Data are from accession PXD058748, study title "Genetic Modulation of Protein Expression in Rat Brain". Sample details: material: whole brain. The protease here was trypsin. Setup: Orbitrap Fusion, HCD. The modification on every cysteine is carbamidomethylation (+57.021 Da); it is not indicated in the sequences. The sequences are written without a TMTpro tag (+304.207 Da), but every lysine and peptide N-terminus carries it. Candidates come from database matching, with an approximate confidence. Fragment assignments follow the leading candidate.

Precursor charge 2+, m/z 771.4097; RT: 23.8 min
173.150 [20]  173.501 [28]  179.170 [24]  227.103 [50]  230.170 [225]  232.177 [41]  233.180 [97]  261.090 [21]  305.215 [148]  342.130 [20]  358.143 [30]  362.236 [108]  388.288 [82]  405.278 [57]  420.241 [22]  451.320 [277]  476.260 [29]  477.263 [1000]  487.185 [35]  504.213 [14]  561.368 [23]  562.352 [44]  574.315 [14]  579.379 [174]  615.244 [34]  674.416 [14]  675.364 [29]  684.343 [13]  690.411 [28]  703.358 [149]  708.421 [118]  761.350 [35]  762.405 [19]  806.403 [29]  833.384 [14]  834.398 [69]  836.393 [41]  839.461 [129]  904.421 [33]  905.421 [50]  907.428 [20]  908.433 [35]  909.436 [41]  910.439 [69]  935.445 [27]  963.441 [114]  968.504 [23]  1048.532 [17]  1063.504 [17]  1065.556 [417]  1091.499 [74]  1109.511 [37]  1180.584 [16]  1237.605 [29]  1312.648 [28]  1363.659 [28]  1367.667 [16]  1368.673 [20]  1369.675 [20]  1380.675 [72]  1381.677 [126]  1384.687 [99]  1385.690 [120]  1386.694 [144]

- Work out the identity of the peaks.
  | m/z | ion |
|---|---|
| 227.103 | PE internal |
| 261.090 | EM internal |
| 305.215 | whole tag |
| 342.130 | DPE internal |
| 358.143 | PEM internal |
| 362.236 | b1 |
| 451.320 | y1 |
| 477.263 | b2 |
| 487.185 | PEME internal |
| 561.368 | y2-H2O |
| 562.352 | y2-NH3 |
| 574.315 | b3 |
| 579.379 | y2 |
| 615.244 | PEMEQ internal |
| 675.364 | a4 |
| 690.411 | y3-H2O |
| 703.358 | b4 |
| 708.421 | y3 |
| 762.405 | prec-H2O++ |
| 806.403 | a5 |
| 834.398 | b5 |
| 839.461 | y4 |
| 935.445 | a6 |
| 963.441 | b6 |
| 968.504 | y5 |
| 1048.532 | y6-NH3 |
| 1063.504 | a7 |
| 1065.556 | y6 |
| 1091.499 | b7 |
| 1180.584 | y7 |

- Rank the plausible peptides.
  * GDPEMEQK, probability 0.99

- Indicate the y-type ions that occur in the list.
  y1, y2, y3, y4, y5, y6 and y7.

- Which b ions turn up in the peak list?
  b1, b2, b3, b4, b5, b6 and b7.

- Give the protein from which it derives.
  Phosphoribosylformylglycinamidine synthase (Pfas, D4AB17), residues 487 to 494.